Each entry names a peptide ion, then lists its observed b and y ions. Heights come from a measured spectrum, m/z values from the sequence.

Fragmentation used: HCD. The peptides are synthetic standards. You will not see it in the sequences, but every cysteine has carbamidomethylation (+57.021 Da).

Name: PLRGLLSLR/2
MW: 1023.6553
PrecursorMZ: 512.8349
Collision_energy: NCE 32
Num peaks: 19
175.119 100 y1
211.144 14 b2
288.203 6 y2
325.721 3 b6++
367.245 20 b3
369.237 10 b7++
375.235 6 y3
407.767 23 y7++
424.267 2 b4
425.779 4 b8++
464.309 12 y8++
488.319 11 y4
537.351 7 b5
601.403 7 y5
650.435 16 b6
658.425 57 y6
737.467 31 b7
814.526 2 y7
850.551 37 b8

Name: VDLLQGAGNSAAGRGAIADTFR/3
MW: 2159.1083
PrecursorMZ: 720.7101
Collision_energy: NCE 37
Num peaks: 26
175.119 30 y1
215.103 38 b2
322.187 5 y2
328.187 47 b3
423.235 69 y3
441.271 3 b4
503.775 2 y9++
532.286 4 y10++
538.262 5 y4
567.804 4 y11++
603.323 7 y12++
609.299 6 y5
646.839 7 y13++
703.860 4 y14++
722.383 5 y6
732.371 25 y15++
767.890 19 y16++
793.420 3 y7
796.400 100 y17++
850.442 17 y8
860.430 68 y18++
916.972 23 y19++
973.514 4 y20++
1031.027 5 y21++
1063.564 1 y10
1097.559 3 b12

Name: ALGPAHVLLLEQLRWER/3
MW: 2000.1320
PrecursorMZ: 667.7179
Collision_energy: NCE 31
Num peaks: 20
175.119 26 y1
185.128 34 b2
242.150 23 b3
339.203 3 b4
410.240 3 b5
444.246 11 y6++
490.241 8 y3
508.767 3 y7++
547.299 11 b6
565.309 11 y8++
621.864 15 b12++
646.367 8 b7
678.393 63 y10++
727.928 66 y11++
759.426 5 y5
796.457 52 y12++
831.976 32 y13++
880.502 26 y14++
887.485 5 y6
909.013 100 y15++

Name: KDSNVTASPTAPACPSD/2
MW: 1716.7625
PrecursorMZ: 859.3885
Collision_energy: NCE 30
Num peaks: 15
221.077 10 y2
318.130 100 y3
478.160 30 y4
544.273 10 b5
645.320 5 b6
646.250 55 y6
716.357 14 b7
717.287 14 y7
803.389 26 b8
915.388 16 y9
1001.490 7 b10
1002.420 7 y10
1072.527 44 b11
1240.617 11 b13
1400.647 26 b14

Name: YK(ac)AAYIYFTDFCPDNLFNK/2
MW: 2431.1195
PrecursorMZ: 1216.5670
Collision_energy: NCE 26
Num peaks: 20
261.156 13 y2
334.176 65 b2
405.213 73 b3
408.224 19 y3
476.250 70 b4
521.308 4 y4
582.292 5 b9++
635.351 17 y5
639.314 42 b5
752.398 51 b6
847.431 65 y7
915.461 24 b7
1007.461 37 y8
1154.530 32 y9
1269.557 34 y10
1370.604 47 y11
1517.673 61 y12
1680.736 100 y13
1793.820 29 y14
1956.884 16 y15

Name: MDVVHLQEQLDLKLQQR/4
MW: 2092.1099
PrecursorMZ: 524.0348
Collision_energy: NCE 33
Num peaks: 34
175.119 10 y1
247.075 23 b2
303.178 8 y2
336.711 22 y5++
346.143 3 b3
393.253 55 y6++
424.242 1 y10+++
431.236 32 y3
450.767 9 y7++
476.731 1 b8++
507.309 8 y8++
544.320 100 y4
550.309 52 y13+++
571.338 7 y9++
582.270 3 b5
583.332 21 y14+++
616.355 13 y15+++
635.859 12 y10++
654.697 47 y16+++
672.415 39 y5
695.354 3 b6
699.889 18 y11++
756.431 37 y12++
785.499 22 y6
823.413 4 b7
824.960 35 y13++
874.494 8 y14++
900.526 28 y7
952.456 3 b8
1013.610 11 y8
1080.514 3 b9
1141.669 4 y9
1270.711 5 y10
1398.770 3 y11

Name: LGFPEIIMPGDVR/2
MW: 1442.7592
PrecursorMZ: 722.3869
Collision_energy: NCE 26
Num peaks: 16
274.187 14 y2
318.181 5 b3
415.234 1 b4
543.289 27 y5
544.277 9 b5
563.800 100 y10++
637.334 16 y11++
657.361 10 b6
674.329 23 y6
770.445 6 b7
787.413 26 y7
900.497 12 y8
901.485 9 b8
1029.540 5 y9
1126.593 17 y10
1170.586 2 b11